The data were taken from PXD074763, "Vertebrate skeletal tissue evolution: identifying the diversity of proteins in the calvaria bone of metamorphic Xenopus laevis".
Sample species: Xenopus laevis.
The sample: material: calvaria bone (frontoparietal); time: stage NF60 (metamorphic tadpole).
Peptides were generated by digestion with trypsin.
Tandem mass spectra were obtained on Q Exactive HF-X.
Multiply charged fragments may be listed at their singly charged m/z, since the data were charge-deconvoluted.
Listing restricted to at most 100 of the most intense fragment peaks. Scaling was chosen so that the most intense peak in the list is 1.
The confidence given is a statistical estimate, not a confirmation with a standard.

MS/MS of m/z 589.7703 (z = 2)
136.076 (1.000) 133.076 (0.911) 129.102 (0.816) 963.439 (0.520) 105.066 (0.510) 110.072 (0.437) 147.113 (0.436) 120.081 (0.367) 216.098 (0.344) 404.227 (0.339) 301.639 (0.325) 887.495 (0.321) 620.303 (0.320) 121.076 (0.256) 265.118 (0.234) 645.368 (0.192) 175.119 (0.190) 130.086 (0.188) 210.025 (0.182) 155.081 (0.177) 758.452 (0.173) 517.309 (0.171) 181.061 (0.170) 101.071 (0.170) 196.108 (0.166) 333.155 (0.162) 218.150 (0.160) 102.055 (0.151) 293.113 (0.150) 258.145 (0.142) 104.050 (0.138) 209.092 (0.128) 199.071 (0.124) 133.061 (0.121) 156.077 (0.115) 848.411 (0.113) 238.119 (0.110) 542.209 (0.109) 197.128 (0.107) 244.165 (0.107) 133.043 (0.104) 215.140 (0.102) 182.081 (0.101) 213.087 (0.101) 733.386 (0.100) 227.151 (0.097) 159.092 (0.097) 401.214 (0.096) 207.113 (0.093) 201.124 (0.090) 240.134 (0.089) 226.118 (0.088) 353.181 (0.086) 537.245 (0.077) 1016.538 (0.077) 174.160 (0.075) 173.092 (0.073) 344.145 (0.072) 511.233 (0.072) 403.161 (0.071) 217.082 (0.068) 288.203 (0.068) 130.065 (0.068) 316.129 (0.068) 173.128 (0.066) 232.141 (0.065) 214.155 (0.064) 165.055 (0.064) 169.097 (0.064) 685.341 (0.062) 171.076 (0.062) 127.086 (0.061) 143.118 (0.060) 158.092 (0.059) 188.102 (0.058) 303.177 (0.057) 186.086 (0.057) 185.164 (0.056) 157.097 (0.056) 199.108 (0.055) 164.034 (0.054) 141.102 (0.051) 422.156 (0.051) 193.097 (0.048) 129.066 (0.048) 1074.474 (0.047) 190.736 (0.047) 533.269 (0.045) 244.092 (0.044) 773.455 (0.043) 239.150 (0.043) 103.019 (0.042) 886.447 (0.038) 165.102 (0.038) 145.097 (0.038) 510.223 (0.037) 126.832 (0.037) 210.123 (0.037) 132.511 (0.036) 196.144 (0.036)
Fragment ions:
147.11	y1
218.15	y2
404.23	y3
533.27	y4
620.30	y5
733.39	y6
848.41	y7
963.44	y8
216.10	b2
129.10	y1-H2O
130.09	y1-NH3
201.12	y2-NH3
1074.47	y9-NH3
537.25	y9-H2O^2+
199.07	b2-NH3
542.21	b5-NH3
188.10	a2
344.15	internal DDI
403.16	internal SEW
101.07	Imm-Q
102.06	Imm-E
159.09	Imm-W
Rank 1: SQDDISEWAK
ID confidence: confident
Mods: none; Elemental formula: C50H75N13O20; Theoretical neutral mass: 1177.5251 Da; Error: +0.8 ppm; Backbone bonds with an ion: 8 of 9; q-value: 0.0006; Stretches of unproven order: S1-Q2